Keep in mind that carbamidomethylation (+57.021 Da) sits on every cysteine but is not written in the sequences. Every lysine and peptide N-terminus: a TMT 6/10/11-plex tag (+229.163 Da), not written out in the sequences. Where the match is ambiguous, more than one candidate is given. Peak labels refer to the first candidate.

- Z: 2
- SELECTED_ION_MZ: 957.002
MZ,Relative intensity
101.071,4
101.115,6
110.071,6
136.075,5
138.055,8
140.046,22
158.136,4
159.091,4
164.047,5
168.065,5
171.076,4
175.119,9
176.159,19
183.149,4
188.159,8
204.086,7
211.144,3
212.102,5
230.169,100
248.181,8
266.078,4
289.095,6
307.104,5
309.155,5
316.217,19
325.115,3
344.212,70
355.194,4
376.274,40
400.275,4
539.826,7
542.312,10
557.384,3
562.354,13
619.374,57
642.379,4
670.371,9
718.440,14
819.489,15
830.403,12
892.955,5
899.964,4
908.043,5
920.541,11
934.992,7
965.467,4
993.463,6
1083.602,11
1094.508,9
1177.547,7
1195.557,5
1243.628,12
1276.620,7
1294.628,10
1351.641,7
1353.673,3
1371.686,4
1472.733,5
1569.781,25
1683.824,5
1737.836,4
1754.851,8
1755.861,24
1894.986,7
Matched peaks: 376.274 y1; 562.354 y2; 619.374 y3; 718.440 y4; 819.489 y5; 920.541 y6; 1083.602 y7; 1243.628 y8; 1371.686 y9; 1472.733 y10; 1569.781 y11; 344.212 b1; 542.312 b3; 670.371 b4; 830.403 b5; 993.463 b6; 1094.508 b7; 1195.557 b8; 1294.628 b9; 1351.641 b10; 1353.673 y9-H2O; 1177.547 b8-H2O; 1276.620 b9-H2O; 316.217 a1; 642.379 a4; 965.467 a6; 289.095 internal-QC; 101.071 imm. Q; 136.075 imm. Y; 159.091 imm. W; 230.169 intact tag
Peptide call: NPTQCYTTVGWK, probability 99%
Cleavages seen: 11 of 11; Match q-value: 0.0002; Protein's organism: Nematostella vectensis; Precursor neutral mass: 1911.989 Da; Residues the ladder does not order: none

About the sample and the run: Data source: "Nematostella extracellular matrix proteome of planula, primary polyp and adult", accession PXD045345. The sample was sourced from Nematostella vectensis. Conditions of this sample: material: decellularized mesoglea (extracellular matrix). Protein digestion was performed with trypsin. MS/MS acquired on Q Exactive.